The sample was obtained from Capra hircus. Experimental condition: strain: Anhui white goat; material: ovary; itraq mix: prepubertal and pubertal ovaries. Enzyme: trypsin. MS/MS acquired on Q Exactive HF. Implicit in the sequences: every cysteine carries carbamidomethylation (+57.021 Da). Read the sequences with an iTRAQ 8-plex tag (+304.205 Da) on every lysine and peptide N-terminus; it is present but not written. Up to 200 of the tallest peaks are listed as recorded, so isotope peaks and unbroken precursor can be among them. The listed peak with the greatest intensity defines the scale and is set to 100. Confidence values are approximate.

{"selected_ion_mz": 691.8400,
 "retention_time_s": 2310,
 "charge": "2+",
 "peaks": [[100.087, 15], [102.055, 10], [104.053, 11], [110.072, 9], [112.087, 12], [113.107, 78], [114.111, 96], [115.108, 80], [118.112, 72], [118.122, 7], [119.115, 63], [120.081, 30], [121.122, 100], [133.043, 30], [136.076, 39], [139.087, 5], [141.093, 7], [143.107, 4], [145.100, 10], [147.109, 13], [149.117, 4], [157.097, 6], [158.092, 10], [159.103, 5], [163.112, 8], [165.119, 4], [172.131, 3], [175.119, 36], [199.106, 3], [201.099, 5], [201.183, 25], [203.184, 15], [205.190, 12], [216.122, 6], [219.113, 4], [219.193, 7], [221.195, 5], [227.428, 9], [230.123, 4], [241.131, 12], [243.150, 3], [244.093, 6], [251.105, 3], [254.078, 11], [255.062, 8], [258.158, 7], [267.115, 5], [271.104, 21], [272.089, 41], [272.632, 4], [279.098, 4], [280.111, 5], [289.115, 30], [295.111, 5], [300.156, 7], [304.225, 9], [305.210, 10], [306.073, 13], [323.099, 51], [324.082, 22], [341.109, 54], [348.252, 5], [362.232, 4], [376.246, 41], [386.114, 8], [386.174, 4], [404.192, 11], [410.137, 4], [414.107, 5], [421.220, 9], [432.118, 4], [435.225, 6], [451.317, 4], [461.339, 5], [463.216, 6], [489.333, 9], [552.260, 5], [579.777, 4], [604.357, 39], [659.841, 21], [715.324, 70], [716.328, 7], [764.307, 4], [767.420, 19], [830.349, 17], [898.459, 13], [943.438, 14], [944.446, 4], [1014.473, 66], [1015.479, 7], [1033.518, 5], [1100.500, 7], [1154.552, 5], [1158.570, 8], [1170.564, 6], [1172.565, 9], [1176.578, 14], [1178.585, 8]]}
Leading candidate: AIDYMYM(ox)R
Est. probability: 0.90
Other candidates: AIDYM(ox)YMR 0.05
Modified residues: oxidation on M7
Formula: C54[13C]7H95N14[15N]O17S2
Calculated monoisotopic mass: 1381.6677 Da
Error: -1.6 ppm
Explained intensity: 52%
Cleavages seen: 6 of 7
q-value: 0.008
Protein: 15-oxoprostaglandin 13-reductase (PTGR3, A0A452F8C8)
Protein positions: 352-359
Organism: Capra hircus
Fragment annotation, assuming the first: 104.053 (imm M), 112.087 (imm R-NH3), 113.107 (tag reporter), 114.111 (tag reporter), 115.108 (tag reporter), 118.112 (tag reporter), 118.122 (tag reporter), 119.115 (tag reporter), 121.122 (tag reporter), 136.076 (imm Y), 158.092 (y1-NH3), 175.119 (y1), 305.210 (intact tag), 348.252 (a1), 376.246 (b1), 410.137 (internal DYM), 421.220 (y3-CH4SO), 461.339 (a2), 489.333 (b2), 552.260 (y4-CH4SO), 604.357 (b3), 659.841 (parent-CH4SO^2), 715.324 (y5-CH4SO), 716.328 (y5-CH4SO 13C), 767.420 (b4), 830.349 (y6-CH4SO), 898.459 (b5)